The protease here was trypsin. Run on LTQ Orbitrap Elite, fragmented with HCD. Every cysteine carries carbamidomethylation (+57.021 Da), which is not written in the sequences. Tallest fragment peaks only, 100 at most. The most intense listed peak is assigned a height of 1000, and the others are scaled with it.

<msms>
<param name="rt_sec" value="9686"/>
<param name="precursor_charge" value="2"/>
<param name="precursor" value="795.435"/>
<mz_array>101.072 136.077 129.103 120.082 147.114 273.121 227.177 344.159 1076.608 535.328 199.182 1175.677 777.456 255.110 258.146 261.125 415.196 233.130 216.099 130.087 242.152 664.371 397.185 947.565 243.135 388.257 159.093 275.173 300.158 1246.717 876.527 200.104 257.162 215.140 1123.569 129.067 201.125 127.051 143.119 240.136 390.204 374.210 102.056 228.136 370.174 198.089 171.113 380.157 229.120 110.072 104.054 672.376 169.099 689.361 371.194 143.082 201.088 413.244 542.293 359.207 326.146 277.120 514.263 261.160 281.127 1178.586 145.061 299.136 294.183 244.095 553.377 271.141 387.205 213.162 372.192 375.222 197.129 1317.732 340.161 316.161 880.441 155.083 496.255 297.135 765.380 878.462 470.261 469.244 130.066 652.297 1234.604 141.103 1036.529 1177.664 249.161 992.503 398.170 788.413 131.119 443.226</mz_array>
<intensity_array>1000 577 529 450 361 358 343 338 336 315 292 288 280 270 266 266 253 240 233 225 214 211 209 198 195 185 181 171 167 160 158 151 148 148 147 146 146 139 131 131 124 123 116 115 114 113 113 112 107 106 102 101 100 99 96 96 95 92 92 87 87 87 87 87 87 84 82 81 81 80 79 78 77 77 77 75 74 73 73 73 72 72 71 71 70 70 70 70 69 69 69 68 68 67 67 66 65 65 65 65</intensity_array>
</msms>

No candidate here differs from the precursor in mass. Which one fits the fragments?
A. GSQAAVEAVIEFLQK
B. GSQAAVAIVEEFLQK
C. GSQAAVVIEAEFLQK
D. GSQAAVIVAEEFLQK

It is A, GSQAAVEAVIEFLQK. Matches among the b and y ions: 16 for A, 14 for B, 14 for C and 14 for D.

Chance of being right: 0.99
Annotated peaks: 101.07 -> immonium Q, 102.06 -> immonium E, 120.08 -> immonium F, 127.05 -> b2-18, 129.10 -> y1-18, 130.09 -> y1-17, 145.06 -> b2, 147.11 -> y1, 242.15 -> internal-AAV, 255.11 -> b3-18, 257.16 -> y2-18, 258.15 -> y2-17, 271.14 -> internal-QAA, 273.12 -> b3, 275.17 -> y2, 300.16 -> internal-AVE, 316.16 -> a4, 326.15 -> b4-18, 344.16 -> b4, 371.19 -> internal-AAVE, 372.19 -> internal-IEF-18, 388.26 -> y3, 390.20 -> internal-IEF, 397.19 -> b5-18, 398.17 -> b5-17, 413.24 -> internal-EAVI, 415.20 -> b5, 496.26 -> b6-18, 514.26 -> b6, 535.33 -> y4, 664.37 -> y5, 777.46 -> y6, 876.53 -> y7, 947.57 -> y8, 1076.61 -> y9, 1175.68 -> y10, 1246.72 -> y11